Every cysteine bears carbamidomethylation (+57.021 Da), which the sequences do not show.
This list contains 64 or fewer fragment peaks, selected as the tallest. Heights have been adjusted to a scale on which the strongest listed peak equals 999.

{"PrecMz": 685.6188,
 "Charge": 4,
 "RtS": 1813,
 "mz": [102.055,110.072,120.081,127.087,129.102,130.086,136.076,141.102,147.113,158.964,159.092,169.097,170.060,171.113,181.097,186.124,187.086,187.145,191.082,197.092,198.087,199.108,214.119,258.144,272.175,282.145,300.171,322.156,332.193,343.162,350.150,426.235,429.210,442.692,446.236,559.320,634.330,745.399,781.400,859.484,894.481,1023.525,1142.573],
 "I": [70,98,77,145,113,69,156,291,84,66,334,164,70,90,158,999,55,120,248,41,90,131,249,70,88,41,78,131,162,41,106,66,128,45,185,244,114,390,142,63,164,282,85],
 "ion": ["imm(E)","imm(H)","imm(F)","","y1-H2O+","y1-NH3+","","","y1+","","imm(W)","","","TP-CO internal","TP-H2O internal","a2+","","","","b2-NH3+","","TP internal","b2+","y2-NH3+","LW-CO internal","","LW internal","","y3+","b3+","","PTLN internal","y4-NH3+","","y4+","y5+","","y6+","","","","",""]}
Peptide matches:
1) NVETTLFQHAITPTLNTLWINGQK (prob. 0.90)
Formula: C124H195N33O37
Mass error: +2.5 ppm
Explained intensity: 61%
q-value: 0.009
Order not fixed by the main ion series: N1-V2, T4-L18, G22-Q23

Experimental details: The digest was prepared with trypsin. Which instrument? Q Exactive.